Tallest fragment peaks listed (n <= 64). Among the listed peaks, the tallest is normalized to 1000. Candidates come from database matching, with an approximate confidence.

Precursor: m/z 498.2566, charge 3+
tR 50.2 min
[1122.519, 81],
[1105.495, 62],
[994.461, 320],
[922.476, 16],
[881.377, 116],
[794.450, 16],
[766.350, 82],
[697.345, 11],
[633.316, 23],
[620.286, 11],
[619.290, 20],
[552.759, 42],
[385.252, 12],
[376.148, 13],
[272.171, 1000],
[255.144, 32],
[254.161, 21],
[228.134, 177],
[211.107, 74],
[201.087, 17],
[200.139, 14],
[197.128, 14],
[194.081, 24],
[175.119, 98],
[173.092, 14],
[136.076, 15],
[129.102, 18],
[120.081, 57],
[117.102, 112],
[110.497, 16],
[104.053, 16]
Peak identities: 120.081 imm(F) | 136.076 imm(Y) | 175.119 y1 | 200.139 a2 | 211.107 b2-NH3 | 228.134 b2 | 254.161 y2-H2O | 255.144 y2-NH3 | 272.171 y2 | 376.148 int PYD | 633.316 y10++ | 697.345 y11++
Rank 1: VQIDFSRPYDPR
Match confidence: 90%
Calculated monoisotopic mass: 1491.7470 Da
Species: Homo sapiens
Precursor neutral mass: 1491.748 Da
Peptide ends: one end was not made by the enzyme
Residues whose order the peaks leave open: I3-D10

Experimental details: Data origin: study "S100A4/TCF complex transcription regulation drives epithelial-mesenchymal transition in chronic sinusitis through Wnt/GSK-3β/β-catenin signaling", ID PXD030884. Species sampled: Homo sapiens. Conditions of this sample: material: nasal mucosa tissue; clinical group: chronic rhinosinusitis. Enzymatic digestion was performed using trypsin. Instrument: Q Exactive HF, HCD.